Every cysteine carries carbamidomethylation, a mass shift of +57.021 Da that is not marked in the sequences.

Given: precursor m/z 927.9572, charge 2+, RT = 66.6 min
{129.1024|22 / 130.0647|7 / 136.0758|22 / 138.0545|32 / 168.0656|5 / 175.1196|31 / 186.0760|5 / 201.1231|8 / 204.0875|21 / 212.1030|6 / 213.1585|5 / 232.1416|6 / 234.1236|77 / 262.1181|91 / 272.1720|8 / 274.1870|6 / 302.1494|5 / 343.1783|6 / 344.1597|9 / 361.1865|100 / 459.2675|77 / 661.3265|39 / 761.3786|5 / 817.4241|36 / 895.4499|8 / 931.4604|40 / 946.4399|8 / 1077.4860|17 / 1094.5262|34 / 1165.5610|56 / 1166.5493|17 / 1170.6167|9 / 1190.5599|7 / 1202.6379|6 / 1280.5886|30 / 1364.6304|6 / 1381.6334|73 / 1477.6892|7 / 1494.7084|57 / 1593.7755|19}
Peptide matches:
1) NFVLTDAYNGVSDGVQR	near certain
PTMs: none | Chemical formula: C80H123N23O28 | Bond coverage: 11 of 16 | Measured neutral mass: 1853.900 Da | Cleavage: one end was not made by the enzyme | Order taken from the database: N1-F2, G10-V11, S12-D13, G14-Q16
Ion assignments:
y1 +R: 175.1196
y4 +GVQ: 459.2675
y6 +SD: 661.3265
y8 +GV: 817.4241
y9 +N: 931.4604
y10 +Y: 1094.5262
y11 +A: 1165.5610
y12 +D: 1280.5886
y13 +T: 1381.6334
y14 +L: 1494.7084
y15 +V: 1593.7755
b2 +NF: 262.1181
b3 +V: 361.1865
b7: 761.3786
y14-NH3: 1477.6892
b3-H2O: 343.1783
b3-NH3: 344.1597
a2: 234.1236
int. VL: 213.1585
immonium Y: 136.0758

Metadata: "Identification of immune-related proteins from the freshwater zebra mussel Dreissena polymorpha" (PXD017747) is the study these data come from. The sample was prepared from Dreissena polymorpha. Protease used: trypsin. Instrument: Q Exactive HF.